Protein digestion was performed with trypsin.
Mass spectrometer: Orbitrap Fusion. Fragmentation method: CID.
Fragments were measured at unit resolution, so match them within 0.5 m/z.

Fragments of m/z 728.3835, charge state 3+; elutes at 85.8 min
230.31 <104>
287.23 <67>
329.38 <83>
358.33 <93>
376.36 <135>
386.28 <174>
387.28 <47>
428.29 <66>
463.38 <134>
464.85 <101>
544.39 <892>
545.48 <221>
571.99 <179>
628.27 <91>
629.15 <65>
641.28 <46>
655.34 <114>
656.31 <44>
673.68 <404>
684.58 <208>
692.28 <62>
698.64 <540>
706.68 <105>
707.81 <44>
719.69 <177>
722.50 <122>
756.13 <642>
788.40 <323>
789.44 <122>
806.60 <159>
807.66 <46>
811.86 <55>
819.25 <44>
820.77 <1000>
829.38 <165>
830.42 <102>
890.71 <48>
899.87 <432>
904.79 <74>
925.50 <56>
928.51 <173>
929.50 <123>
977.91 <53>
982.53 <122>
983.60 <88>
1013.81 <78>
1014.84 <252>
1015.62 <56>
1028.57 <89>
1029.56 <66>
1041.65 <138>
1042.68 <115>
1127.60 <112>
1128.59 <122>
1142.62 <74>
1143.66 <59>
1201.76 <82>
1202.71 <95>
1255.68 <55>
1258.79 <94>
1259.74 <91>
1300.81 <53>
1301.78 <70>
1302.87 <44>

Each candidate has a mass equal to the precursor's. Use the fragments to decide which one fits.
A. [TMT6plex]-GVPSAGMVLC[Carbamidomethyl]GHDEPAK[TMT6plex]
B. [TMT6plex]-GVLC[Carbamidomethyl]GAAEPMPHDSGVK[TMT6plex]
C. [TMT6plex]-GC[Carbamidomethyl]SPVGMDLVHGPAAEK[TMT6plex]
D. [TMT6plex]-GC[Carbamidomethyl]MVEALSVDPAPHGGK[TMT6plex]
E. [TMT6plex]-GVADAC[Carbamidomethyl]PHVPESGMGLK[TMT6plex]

Answer: A

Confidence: 0.99
Annotated peaks:
820.77 → b14²⁺
544.39 → y3
756.13 → b13²⁺
698.64 → b12²⁺
899.87 → y15²⁺
788.40 → y5
545.48 → y3 iso1
571.99 → y8²⁺
386.28 → b2
928.51 → b8
829.38 → b7
1041.65 → b9
376.36 → y1
463.38 → y6²⁺
929.50 → b8 iso1
722.50 → parent-H2O³⁺
982.53 → y7
789.44 → y5 iso1
1042.68 → b9 iso1
655.34 → y4-H2O
830.42 → b7 iso1
464.85 → b8²⁺
1258.79 → b11
358.33 → a2 or y1-H2O
1259.74 → b11 iso1
628.27 → y9²⁺
983.60 → y7 iso1
1201.76 → b10
1142.62 → y8
287.23 → b1
1143.66 → y8 iso1
925.50 → y6
1255.68 → y9
387.28 → b2 iso1
641.28 → b5
656.31 → y4-H2O iso1